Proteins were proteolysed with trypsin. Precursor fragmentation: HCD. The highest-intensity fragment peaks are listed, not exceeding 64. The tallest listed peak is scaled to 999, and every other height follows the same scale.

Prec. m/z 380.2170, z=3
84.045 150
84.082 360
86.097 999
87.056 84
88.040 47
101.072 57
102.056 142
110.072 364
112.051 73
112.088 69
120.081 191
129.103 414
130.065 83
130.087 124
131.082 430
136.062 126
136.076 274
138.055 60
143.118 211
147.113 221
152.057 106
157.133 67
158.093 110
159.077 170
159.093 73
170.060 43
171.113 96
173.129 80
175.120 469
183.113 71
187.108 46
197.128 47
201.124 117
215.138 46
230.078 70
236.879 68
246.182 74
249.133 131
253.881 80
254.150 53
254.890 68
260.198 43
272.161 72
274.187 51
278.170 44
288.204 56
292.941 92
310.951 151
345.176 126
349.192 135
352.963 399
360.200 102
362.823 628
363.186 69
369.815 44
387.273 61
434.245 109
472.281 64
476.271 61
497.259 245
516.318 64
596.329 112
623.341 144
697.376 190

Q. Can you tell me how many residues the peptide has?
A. 11 residues long.

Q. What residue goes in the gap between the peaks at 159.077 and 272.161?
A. The gap is 113.084, which matches leucine or isoleucine (L/I), residue mass 113.084.

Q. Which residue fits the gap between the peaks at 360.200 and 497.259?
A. A difference of 137.059 is observed; it matches histidine (H), residue mass 137.059.

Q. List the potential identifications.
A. {"SALGITVHQGR": 0.99}

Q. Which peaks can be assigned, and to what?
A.
175.120: y1
360.200: y3
497.259: y4
249.133: y4^2
596.329: y5
697.376: y6
349.192: y6^2
434.245: y8^2
159.077: b2
272.161: b3
158.093: y1-17
254.150: b3-18
131.082: a2
84.045: immonium Q-17
86.097: immonium L/I
101.072: immonium Q
110.072: immonium H
112.088: immonium R-17